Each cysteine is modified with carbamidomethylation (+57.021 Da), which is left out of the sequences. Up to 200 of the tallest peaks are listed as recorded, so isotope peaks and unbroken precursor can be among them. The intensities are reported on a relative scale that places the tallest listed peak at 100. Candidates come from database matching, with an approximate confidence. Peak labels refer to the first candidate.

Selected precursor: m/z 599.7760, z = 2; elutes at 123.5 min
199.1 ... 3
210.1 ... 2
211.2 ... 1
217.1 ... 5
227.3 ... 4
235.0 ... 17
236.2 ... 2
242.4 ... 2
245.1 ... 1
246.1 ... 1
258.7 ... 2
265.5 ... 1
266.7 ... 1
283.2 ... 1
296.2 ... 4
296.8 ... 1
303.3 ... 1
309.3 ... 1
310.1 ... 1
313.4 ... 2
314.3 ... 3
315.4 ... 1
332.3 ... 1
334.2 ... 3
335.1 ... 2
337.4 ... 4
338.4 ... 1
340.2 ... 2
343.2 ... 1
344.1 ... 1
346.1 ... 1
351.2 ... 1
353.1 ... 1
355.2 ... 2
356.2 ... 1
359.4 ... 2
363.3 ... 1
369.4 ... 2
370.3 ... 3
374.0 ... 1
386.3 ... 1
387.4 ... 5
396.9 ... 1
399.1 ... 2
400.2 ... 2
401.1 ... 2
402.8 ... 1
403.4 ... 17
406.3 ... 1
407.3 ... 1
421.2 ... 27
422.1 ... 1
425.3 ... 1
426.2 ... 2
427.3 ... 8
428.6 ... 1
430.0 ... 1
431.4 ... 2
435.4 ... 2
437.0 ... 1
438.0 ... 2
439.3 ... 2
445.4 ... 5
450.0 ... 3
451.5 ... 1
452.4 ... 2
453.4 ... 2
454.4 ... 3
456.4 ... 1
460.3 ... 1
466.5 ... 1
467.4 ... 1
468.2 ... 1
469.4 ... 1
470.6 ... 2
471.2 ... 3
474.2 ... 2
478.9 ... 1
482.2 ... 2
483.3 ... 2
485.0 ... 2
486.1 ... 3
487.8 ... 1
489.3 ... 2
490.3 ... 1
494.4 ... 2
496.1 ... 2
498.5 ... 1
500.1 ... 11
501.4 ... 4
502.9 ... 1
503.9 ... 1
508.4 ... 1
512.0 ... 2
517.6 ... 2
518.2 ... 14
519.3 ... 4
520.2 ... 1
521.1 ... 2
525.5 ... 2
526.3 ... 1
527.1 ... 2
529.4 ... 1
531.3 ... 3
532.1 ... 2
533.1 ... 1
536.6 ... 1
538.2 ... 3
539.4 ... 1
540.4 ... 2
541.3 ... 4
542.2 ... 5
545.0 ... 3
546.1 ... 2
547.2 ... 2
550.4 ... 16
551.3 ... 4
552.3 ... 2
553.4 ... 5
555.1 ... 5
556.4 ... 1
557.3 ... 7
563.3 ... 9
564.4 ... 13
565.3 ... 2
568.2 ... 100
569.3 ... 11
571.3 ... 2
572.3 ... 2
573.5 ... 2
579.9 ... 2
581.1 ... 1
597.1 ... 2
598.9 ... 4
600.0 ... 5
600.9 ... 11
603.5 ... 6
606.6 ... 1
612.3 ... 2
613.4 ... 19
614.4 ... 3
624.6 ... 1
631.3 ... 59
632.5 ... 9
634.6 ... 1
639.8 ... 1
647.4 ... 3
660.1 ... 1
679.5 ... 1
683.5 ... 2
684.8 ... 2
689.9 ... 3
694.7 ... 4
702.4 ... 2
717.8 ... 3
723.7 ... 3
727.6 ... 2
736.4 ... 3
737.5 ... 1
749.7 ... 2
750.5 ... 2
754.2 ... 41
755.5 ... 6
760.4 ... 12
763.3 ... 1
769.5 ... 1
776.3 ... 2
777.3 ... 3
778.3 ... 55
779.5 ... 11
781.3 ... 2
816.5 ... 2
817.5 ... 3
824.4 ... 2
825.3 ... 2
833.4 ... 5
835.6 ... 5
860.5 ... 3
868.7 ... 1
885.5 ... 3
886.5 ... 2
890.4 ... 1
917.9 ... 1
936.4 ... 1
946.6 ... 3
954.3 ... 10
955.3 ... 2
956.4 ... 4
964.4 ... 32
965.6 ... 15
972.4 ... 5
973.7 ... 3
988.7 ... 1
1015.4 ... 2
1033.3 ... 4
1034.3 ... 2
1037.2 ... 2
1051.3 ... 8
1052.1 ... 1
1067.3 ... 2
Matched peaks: 568.2 y5; 631.3 b5; 778.3 b6; 754.2 y6; 964.4 b8; 421.2 y4; 613.4 b5-18; 235.0 y2; 965.6 b8 isotope; 760.4 b6-18; 569.3 y5 isotope; 779.5 b6 isotope; 954.3 y8-18; 632.5 b5 isotope; 1051.3 b9; 296.2 b3-18; 614.4 b5-18 isotope; 199.1 a2; 955.3 y8-18 isotope; 422.1 y4 isotope
Peptide candidates:
1. LLSMWFGESE (confidence 99%)
Modifications: none; Calculated monoisotopic mass: 1197.5376 Da; Mass error: -0.1 ppm; Explained intensity: 48%; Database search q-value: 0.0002; Protein: Cell division cycle protein 48 (cdc48, Q9P3A7); Neutral mass: 1197.537 Da

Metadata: The sample is from Schizosaccharomyces pombe OY26. Conditions of this sample: strain: oy26; material: whole cell lysate; extract: in-gel digest with GluC. Protease used: Glu-C. Instrument: LTQ Orbitrap Elite; fragmentation: CID. The fragment scans are low resolution (about ±0.5 m/z).